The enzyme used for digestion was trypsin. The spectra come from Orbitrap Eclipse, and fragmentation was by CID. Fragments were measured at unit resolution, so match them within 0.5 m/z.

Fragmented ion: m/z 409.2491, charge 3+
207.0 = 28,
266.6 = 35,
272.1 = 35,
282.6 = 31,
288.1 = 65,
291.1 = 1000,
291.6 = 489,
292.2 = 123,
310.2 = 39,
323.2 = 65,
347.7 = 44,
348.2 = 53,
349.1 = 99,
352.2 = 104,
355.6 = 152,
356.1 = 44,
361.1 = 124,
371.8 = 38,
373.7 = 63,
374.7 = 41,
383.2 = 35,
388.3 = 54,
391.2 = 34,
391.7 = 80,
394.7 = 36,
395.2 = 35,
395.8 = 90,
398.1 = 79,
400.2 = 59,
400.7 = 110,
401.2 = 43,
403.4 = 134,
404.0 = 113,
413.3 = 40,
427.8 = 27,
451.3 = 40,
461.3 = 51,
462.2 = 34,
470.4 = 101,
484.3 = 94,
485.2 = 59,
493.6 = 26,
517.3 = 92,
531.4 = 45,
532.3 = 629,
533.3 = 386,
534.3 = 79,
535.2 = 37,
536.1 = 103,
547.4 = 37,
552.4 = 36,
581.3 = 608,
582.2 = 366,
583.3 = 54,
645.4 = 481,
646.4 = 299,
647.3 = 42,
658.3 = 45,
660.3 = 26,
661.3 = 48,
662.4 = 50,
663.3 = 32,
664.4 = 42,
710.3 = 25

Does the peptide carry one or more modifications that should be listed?
Yes, namely a TMTpro tag on the N-terminus.

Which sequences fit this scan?
[+304.2071]-VGALPAHTR, 0.99

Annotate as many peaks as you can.
y3+ +HTR 413.3 | y4+ +A 484.3 | y5+ +P 581.3 | y5++ 291.1 | y6++ +L 347.7 | y7++ +A 383.2 | b2+ +[+304.2071]-VG 461.3 | b3+ +A 532.3 | b4+ +L 645.4 | y3-H2O+ 395.2 | b8-H2O++ 517.3

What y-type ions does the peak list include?
y3, y4, y5, y6 and y7.